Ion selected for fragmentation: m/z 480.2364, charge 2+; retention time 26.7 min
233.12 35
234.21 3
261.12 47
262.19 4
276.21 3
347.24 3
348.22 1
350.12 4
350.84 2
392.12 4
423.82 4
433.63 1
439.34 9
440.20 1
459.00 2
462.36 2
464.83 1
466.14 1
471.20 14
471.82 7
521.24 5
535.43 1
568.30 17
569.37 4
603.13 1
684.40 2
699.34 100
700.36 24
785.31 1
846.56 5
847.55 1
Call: LFMEYTR [0.99]
Molecular formula: C44H66N10O12S; Monoisotopic mass: 958.4582 Da; Precursor mass error: +0.0 ppm; Bond coverage: 5 of 6; From protein: Uncharacterized protein (Tb09.211.0950, Q38E61); Protein's organism: Trypanosoma brucei
Marked peaks:
  233.12 a_2+
  261.12 b_2+
  276.21 y_2+
  350.12 y_5++
  392.12 b_3+
  423.82 y_6++
  439.34 y_3+
  440.20 y_3+ isotope
  471.20 prec-H2O++
  521.24 b_4+
  568.30 y_4+
  569.37 y_4+ isotope
  699.34 y_5+
  700.36 y_5+ isotope
  846.56 y_6+
  847.55 y_6+ isotope

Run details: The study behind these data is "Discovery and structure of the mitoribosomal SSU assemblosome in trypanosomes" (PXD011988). The sample comes from Trypanosoma brucei brucei TREU927. The sample: strain: TREU927; material: affinity-purified mitoribosomal small subunit assembly intermediate. Enzyme: trypsin. Spectrometer: LTQ Orbitrap Elite. Low-resolution MS/MS; allow 0.5 m/z on fragment masses.